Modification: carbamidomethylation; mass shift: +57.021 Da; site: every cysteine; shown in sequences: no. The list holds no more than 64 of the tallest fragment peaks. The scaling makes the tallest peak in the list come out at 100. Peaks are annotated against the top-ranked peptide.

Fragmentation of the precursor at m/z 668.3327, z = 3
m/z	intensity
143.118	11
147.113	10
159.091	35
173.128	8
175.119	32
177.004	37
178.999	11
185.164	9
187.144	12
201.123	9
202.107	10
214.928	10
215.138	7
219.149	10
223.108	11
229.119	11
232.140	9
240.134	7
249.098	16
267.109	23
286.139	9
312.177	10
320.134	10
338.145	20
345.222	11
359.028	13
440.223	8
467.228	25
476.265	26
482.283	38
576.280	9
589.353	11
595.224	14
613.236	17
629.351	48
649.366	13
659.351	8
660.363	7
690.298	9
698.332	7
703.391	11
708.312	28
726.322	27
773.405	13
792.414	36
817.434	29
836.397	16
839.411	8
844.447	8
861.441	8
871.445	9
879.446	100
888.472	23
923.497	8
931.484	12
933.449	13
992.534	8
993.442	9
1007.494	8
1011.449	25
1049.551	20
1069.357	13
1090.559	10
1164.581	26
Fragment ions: 175.12: y1, 312.18: y2, 482.28: y4, 629.35: y5, 792.41: y6, 879.45: y7, 440.22: y7(2+), 992.53: y8, 1049.55: y9, 1164.58: y10, 267.11: b2, 338.15: b3, 613.24: b6, 726.32: b7, 839.41: b8, 1011.45: b10, 861.44: y7-H2O, 249.10: b2-H2O, 320.13: b3-H2O, 595.22: b6-H2O, 708.31: b7-H2O, 993.44: b10-H2O, 698.33: a7, 173.13: internal SI-CO, 201.12: internal SI, 229.12: internal LN[Deamidated], 286.14: internal LN[Deamidated]G
Call: EHAMGSILN[Deamidated]GISYFGLHR
Reliability: 99%
Error: +1.6 ppm
Matched intensity: 54%
Cleavages seen: 13 of 17
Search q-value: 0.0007
Protein match: transketolase (Esi_0002_0327, D7FQF5)

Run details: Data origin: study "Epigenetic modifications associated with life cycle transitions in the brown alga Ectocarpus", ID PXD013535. Biological source: Ectocarpus siliculosus. Conditions of this sample: strain: Ec32; material: histones from isolated nuclei; extract: acid-extracted histones, SDS-PAGE gel band, protease digest. The protein sample was treated with trypsin for digestion. Fragmentation by HCD; spectra measured on Q Exactive HF-X.